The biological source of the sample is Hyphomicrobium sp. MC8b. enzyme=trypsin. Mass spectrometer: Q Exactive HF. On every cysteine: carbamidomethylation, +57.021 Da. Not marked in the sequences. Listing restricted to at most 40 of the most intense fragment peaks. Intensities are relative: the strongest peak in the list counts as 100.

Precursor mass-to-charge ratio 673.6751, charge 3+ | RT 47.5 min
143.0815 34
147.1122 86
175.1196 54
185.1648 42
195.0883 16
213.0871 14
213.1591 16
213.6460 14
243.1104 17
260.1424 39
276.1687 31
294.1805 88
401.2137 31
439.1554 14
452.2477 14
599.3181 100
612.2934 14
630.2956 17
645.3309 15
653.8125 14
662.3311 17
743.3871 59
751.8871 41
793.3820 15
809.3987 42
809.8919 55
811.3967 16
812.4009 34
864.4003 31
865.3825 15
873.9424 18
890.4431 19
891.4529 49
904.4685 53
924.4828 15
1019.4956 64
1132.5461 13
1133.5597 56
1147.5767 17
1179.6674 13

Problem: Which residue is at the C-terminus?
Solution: Lysine [K].

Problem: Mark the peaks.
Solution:
143.0815,b2
147.1122,y1
276.1687,y2-H2O
294.1805,y2
439.1554,int(DGHE)
452.2477,y4
599.3181,y5
743.3871,y13-NH3 2+
751.8871,y13 2+
793.3820,y7-H2O
809.3987,y14 2+
811.3967,y7
924.4828,y8
1179.6674,y10

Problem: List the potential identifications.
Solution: AAMKDGHEVRIPDFGTFK - high, 99%